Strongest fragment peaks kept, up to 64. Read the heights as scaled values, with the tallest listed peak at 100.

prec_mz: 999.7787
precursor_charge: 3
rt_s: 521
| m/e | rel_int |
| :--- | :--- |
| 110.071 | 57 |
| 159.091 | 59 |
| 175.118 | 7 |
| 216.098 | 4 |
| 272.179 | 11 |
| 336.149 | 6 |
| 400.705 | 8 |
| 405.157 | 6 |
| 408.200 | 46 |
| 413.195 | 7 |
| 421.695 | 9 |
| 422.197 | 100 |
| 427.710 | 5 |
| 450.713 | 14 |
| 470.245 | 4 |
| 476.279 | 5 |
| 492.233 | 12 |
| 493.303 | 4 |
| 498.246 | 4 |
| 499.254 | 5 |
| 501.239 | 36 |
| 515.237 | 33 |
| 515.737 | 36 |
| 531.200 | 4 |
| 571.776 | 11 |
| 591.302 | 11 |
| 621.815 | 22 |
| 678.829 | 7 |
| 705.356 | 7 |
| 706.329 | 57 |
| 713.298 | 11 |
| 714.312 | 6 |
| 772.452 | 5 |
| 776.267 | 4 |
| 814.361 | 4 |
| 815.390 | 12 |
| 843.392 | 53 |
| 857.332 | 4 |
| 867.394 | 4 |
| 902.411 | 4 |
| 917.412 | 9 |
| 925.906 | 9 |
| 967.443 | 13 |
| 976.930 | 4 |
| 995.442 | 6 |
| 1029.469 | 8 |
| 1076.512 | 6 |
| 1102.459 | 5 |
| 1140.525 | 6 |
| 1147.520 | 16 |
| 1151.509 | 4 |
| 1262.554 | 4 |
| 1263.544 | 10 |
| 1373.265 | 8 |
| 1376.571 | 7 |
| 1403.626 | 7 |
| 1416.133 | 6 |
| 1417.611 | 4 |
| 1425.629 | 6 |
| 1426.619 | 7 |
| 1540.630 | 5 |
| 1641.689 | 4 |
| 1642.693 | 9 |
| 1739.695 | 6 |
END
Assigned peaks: 110.071 [imm(H)], 159.091 [imm(W)], 175.118 [y1], 405.157 [y3-NH3], 413.195 [b5-H2O²⁺], 422.197 [b5²⁺], 476.279 [b2], 515.237 [b6²⁺], 515.737 [b6²⁺ 13C], 571.776 [b7²⁺], 591.302 [b3], 678.829 [b9²⁺], 706.329 [b4], 713.298 [y5], 815.390 [a5], 843.392 [b5], 917.412 [b13-NH3²⁺], 925.906 [b13²⁺], 967.443 [b14-H2O²⁺], 1029.469 [b6], 1147.520 [y9], 1262.554 [y10], 1425.629 [y11], 1540.630 [y12], 1641.689 [y13], 1739.695 [y14-NH3]
Top hit: (tmtpro)-GNDDHWIVDTDYDTYAVQYSC(cam)R
Certainty: confident
Lower-ranked matches: -
Monoisotopic mass: 2996.3208 Da | Error: -2.2 ppm | Protein: Retinol-binding protein 4 (RBP4, P02753) | Location: 118-139 | Taxon: Homo sapiens | Residues whose order the peaks leave open: G1-N2, V8-D9, T14-V17, Q18-C21

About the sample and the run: Source species: Homo sapiens. Sample conditions: run type: fraction series; material: spinal cord tissue; extract: high-pH reversed-phase peptide fraction; fraction: 43. Proteins were digested with trypsin. Acquisition: HCD on Orbitrap Astral.